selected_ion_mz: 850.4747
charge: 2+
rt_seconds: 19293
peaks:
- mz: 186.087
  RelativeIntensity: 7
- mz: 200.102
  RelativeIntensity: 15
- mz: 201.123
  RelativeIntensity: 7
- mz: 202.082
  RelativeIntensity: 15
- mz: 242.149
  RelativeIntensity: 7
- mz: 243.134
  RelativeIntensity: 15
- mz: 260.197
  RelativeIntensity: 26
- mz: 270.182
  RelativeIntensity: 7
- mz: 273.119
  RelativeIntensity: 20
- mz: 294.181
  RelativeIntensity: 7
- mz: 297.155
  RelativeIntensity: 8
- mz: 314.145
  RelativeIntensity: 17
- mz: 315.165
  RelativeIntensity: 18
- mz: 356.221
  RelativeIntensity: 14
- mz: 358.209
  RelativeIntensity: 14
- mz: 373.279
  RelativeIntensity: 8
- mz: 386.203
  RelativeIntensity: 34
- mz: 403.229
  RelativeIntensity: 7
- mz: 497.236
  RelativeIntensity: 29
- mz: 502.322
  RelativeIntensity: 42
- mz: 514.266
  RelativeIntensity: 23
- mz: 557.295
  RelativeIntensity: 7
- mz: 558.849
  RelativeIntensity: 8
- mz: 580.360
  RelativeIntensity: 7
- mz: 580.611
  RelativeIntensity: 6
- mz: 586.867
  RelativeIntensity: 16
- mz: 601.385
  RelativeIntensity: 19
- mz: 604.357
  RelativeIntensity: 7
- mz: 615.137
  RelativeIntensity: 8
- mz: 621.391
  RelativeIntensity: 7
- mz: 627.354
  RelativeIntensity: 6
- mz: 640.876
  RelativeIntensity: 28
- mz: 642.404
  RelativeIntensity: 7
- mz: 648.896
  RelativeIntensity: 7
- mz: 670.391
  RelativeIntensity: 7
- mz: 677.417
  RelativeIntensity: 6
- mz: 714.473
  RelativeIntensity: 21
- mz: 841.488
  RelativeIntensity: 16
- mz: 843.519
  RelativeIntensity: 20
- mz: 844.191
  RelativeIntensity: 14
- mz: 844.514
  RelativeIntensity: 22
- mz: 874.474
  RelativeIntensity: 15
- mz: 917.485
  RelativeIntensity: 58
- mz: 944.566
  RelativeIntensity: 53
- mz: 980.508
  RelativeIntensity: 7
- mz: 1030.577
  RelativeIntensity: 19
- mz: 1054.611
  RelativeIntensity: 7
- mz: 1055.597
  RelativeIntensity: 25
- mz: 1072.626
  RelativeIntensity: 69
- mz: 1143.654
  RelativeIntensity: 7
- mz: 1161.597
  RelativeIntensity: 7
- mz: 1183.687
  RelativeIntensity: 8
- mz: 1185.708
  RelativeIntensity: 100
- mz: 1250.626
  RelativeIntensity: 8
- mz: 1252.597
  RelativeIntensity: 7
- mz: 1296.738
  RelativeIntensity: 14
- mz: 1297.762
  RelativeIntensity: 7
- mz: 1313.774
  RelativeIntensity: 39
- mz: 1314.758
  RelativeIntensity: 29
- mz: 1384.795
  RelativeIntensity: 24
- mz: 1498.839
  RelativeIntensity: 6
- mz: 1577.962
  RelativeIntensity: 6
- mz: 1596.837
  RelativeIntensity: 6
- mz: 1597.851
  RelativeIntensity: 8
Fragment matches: 260.20 [y2 +LK], 373.28 [y3 +I], 502.32 [y4 +E], 601.39 [y5 +V], 714.47 [y6 +L], 843.52 [y7 +E], 944.57 [y8 +T], 1072.63 [y9 +Q], 1185.71 [y10 +L], 1313.77 [y11 +Q], 1384.80 [y12 +A], 1498.84 [y13 +N], 201.12 [b2 +IS], 315.17 [b3 +N], 386.20 [b4 +A], 514.27 [b5 +Q], 627.35 [b6 +L], 1054.61 [y9-H2O], 1055.60 [y9-NH3], 1296.74 [y11-NH3], 297.16 [b3-H2O], 497.24 [b5-NH3], 358.21 [a4], 186.09 [internal NA], 200.10 [internal AQ], 202.08 [internal SN], 242.15 [internal QL], 243.13 [internal EL], 273.12 [internal SNA], 314.15 [internal NAQ], 844.51 [y7 iso1]
Candidate sequences:
  ISNAQLQTELVEILK as its M+1 isotope (confidence 0.90)
Molecular formula: C75H131N19O25 | Monoisotopic mass: 1697.9564 Da | Matched intensity: 66% | Bonds covered: 12 of 14 | Neutral mass: 1698.935 Da (M+1 peak) | Order not shown by the fragments: I1-S2, L14-K15

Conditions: In terms of species, the sample is from Homo sapiens. Digest: trypsin. Ion dissociation was performed by HCD.